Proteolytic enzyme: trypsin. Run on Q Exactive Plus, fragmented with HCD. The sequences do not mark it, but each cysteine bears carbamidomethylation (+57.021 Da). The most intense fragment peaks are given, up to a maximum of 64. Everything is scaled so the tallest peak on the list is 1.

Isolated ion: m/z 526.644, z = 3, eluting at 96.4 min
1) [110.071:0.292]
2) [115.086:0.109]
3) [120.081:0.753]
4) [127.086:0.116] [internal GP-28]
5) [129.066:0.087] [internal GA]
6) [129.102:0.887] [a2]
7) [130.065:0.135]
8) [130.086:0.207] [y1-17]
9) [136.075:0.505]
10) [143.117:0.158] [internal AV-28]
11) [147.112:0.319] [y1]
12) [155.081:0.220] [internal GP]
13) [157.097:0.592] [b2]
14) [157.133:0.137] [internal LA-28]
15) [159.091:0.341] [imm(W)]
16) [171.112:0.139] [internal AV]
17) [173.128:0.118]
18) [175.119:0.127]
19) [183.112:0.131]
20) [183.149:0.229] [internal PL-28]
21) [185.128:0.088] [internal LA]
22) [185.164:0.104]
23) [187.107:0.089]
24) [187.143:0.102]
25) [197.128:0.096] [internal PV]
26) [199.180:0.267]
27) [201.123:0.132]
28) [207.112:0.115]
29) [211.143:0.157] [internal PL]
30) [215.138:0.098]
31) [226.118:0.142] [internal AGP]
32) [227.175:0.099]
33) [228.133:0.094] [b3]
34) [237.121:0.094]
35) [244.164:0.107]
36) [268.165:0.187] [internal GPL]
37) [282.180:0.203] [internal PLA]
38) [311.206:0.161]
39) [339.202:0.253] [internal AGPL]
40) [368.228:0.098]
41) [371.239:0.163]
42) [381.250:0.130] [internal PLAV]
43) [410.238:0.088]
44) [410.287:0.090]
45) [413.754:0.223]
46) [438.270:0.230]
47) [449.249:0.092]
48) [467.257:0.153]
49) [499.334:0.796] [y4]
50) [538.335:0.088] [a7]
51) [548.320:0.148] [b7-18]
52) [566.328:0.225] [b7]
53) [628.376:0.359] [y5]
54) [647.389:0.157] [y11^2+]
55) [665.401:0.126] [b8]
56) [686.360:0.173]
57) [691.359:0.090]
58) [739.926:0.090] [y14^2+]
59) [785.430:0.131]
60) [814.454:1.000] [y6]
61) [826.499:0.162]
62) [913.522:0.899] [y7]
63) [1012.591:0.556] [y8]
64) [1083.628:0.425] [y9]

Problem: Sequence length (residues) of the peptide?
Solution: 15 residues long.

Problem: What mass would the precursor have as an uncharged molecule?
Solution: That works out to 1576.910 Da: (m/z − 1.00728) × 3.

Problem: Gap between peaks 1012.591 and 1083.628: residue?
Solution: The peaks are 71.037 apart, matching alanine (A) with residue mass 71.037.

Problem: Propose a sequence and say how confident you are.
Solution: VGAGPLAVVWEPVRK
Confidence: confident

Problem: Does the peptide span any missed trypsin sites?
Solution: 1 found, after R14.

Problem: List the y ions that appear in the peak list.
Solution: y1, y4, y5, y6, y7, y8, y9, y11 and y14.